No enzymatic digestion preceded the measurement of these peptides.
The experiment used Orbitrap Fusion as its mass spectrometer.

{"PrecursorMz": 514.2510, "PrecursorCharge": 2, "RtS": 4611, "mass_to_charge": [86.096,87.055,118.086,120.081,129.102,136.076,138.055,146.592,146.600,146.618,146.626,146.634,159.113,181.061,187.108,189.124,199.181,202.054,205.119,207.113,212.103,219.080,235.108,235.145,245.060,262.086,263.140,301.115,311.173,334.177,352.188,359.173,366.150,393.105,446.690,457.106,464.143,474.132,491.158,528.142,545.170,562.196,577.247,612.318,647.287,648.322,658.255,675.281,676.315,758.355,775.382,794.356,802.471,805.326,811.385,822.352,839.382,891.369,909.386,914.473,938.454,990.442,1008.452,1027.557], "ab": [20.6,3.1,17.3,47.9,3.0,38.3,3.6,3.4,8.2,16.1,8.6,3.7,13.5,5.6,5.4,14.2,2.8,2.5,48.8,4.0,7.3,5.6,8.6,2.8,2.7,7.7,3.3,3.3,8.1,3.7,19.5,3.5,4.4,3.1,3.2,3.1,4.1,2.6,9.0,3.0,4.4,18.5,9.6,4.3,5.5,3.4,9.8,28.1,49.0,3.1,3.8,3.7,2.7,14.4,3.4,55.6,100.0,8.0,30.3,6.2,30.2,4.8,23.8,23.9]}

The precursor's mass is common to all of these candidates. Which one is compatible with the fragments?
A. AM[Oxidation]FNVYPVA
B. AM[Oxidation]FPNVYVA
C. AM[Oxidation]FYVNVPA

B

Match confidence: 0.99
Interpreted peaks:
  87.06 Imm-N
  120.08 Imm-F
  136.08 Imm-Y
  189.12 y2
  212.10 int PN
  219.08 b2
  235.15 int VY-CO
  263.14 int VY
  311.17 int PNV
  334.18 y3-H2O
  352.19 y3
  359.17 int FPN
  366.15 b3
  577.25 b5
  612.32 b6-CH4SO
  648.32 a6
  676.32 b6
  775.38 b7-CH4SO
  811.39 a7
  822.35 b7-NH3
  839.38 b7
  938.45 b8
Likely interfering peptide: NM[Oxidation]NDAIFSV, charge 2, m/z 513.73; its peaks: y1 118.09, y2 205.12, b2 262.09, b4 491.16, b5 562.20, b6 675.28, b8 909.39